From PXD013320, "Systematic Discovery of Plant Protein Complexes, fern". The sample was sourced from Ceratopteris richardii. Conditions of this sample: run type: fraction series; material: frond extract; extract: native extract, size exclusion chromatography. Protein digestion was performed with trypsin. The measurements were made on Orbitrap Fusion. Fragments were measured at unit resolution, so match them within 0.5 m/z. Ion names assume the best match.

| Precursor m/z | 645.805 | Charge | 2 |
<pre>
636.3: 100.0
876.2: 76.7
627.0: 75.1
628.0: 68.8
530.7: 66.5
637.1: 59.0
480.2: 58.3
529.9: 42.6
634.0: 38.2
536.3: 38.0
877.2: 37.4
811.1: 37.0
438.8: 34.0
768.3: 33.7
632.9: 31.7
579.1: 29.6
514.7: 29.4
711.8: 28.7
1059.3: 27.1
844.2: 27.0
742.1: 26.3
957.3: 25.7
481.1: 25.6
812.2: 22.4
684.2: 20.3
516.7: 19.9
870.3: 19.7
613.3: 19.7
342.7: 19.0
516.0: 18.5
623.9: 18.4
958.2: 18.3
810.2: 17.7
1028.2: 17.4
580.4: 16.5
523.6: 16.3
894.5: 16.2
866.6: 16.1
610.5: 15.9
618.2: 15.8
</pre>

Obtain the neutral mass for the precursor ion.
1289.595 Da; that is (m/z − 1.00728) times 2.

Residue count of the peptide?
Number of residues: 11.

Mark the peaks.
480.2 [y(4)] | 742.1 [y(6)] | 870.3 [y(7)] | 957.3 [y(8)] | 1028.2 [y(9)] | 514.7 [y(9)²⁺] | 811.1 [b(7)] | 636.3 [p-H2O²⁺] | 481.1 [y(4) 13C] | 812.2 [b(7) 13C] | 958.2 [y(8) 13C]

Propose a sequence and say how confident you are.
1. DFASQVYSVM(ox)K (0.98)

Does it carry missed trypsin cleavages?
None.

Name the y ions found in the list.
y4, y6, y7, y8 and y9.